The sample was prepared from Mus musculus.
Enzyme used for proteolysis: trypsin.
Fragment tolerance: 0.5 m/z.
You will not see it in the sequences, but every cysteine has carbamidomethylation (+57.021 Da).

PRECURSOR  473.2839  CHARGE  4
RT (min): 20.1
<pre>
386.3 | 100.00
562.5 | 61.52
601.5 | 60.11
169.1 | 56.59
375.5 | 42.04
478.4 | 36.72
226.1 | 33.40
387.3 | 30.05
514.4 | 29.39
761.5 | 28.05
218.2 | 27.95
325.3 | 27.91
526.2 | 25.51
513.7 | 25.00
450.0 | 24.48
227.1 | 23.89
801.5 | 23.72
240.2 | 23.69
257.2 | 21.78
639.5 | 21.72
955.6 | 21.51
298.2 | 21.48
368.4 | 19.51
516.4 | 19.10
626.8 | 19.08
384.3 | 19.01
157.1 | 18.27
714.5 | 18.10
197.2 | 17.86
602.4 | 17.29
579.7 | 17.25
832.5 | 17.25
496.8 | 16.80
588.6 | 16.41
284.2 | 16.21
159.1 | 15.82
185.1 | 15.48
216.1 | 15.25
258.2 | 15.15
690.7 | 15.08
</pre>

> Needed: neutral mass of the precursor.
Take the m/z, subtract 1.00728, multiply what remains by 4, and you get 1889.106 Da.

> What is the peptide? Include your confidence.
KDAPVKKPAGPSISKPAAK
ID confidence: almost certain
Runners-up: none

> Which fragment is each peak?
[(218.2, "y2"), (386.3, "y4"), (514.4, "y5"), (601.5, "y6"), (714.5, "y7"), (801.5, "y8"), (450.0, "y9(2+)"), (955.6, "y10"), (478.4, "y10(2+)"), (513.7, "y11(2+)"), (562.5, "y12(2+)"), (375.5, "y12(3+)"), (626.8, "y13(2+)"), (690.7, "y14(2+)"), (526.2, "y16(3+)"), (639.5, "b6"), (496.8, "b10(2+)"), (368.4, "y4-H2O"), (226.1, "b2-H2O"), (298.2, "b3-NH3"), (216.1, "a2"), (384.3, "b7(2+) or a4"), (387.3, "y4+i"), (602.4, "y6+i")]

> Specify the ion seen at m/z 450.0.
What appears at m/z 450.0 is y9(2+), namely the last 9 residues (PSISKPAAK), charge 2+.

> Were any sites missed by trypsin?
After K1 and K6; 2 in total.

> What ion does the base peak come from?
m/z 386.3 is labelled y4, which refers to the last 4 residues (PAAK), charge 1+.